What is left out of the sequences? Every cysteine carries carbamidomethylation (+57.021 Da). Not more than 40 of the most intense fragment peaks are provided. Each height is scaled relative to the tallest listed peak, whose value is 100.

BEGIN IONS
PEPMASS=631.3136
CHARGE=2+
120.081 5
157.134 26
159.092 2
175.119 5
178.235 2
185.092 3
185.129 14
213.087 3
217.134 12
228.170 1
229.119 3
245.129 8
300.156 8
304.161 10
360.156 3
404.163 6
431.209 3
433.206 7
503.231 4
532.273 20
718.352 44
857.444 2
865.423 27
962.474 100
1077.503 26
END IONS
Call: ALDPFWVEER (99%)
Modifications: none
Molecular formula: C59H84N14O17
Calculated monoisotopic mass: 1260.6139 Da
Mass error: -1.0 ppm
Source protein: Activating signal cointegrator 1 complex subunit 2 isoform X1 (LOC113503989, A0A7E5WMJ3)
Position in protein: 34-43
Taxon: Trichoplusia ni
Neutral mass: 1260.613 Da
Order not fixed by the main ion series: A1-L2
Peak labels: 175.119 (y1), 304.161 (y2), 433.206 (y3), 532.273 (y4), 718.352 (y5), 865.423 (y6), 962.474 (y7), 1077.503 (y8), 185.129 (b2), 300.156 (b3), 157.134 (a2), 185.092 (internal DP-CO), 213.087 (internal DP), 217.134 (internal PF-CO), 229.119 (internal LD), 245.129 (internal PF), 360.156 (internal DPF), 431.209 (internal PFW), 120.081 (immonium F), 159.092 (immonium W)

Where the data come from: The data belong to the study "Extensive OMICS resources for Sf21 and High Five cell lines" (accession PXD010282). The study covers Spodoptera frugiperda and Trichoplusia ni. Conditions of this sample: strain: High Five; material: cells; extract: tryptic peptides, high pH reversed-phase prefractionated; method: MaxQuant Andromeda peak list, HCD FTMS. Digestion of the proteins employed trypsin. Fragment m/z values are singly charged equivalents where a charge could be assigned, and as recorded otherwise.